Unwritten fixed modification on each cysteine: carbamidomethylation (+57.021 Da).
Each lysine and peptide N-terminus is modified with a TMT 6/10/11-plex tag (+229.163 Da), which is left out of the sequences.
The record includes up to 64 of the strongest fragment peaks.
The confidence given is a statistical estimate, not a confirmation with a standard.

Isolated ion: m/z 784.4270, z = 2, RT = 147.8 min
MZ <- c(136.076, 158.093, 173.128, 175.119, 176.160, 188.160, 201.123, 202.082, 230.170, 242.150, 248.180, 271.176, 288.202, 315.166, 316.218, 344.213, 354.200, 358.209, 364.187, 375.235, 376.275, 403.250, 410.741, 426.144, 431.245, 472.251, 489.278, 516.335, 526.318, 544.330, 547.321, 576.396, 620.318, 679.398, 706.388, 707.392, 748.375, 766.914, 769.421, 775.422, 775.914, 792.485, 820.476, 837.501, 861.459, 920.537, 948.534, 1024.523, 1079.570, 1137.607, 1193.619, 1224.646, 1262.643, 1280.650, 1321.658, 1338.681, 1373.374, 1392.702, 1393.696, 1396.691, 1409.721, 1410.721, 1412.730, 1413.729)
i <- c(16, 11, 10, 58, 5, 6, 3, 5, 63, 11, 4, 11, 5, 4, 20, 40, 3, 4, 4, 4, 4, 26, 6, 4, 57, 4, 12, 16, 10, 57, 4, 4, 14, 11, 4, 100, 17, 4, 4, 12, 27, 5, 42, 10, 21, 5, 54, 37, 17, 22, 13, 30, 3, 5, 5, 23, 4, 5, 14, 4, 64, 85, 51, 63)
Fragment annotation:
136.076 imm Y
158.093 y1-NH3
173.128 int(SL-CO)
175.119 y1
201.123 int(SL)
202.082 int(NS)
230.170 cleaved tag
242.150 int(LQ)
271.176 y2-NH3
288.202 y2
315.166 int(NSL)
316.218 a1
344.213 b1
358.209 y3-NH3
364.187 int(SLY)
375.235 y3
403.250 a2
431.245 b2
472.251 y4-NH3
489.278 y4
516.335 a3
526.318 b3-H2O
544.330 b3
620.318 y5
679.398 a4
707.392 b4
748.375 y6
775.422 parent-H2O^2
775.914 parent-NH3^2
792.485 a5
820.476 b5
861.459 y7
920.537 a6
948.534 b6
1024.523 y8
1079.570 b7
1137.607 y9
1193.619 b8
1224.646 y10
1262.643 b9-H2O
1280.650 b9
Possible identities:
#1 NSLYLQMNSLR, 99%
Elemental formula: C65[13C]4H115N18[15N]O20S; Monoisotopic mass: 1566.8391 Da; Error: +0.2 ppm; Explained intensity: 70%; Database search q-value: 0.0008; Observed mass: 1566.839 Da; Stretches of unproven order: none

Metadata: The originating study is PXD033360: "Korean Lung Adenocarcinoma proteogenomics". Sampled organism(s): Homo sapiens. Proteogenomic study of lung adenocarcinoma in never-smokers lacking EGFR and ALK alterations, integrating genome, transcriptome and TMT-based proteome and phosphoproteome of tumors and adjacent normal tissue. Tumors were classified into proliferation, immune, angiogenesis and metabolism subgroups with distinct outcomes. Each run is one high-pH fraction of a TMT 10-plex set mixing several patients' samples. Sample conditions: material: lung tissue; clinical group: never-smoker lung adenocarcinoma without EGFR or ALK alteration; extract: tryptic peptides, high-pH reversed-phase fraction, global proteome; fraction: 11. The protein sample was treated with trypsin for digestion. The fragmentation method was HCD, and the measurements were made on Q Exactive.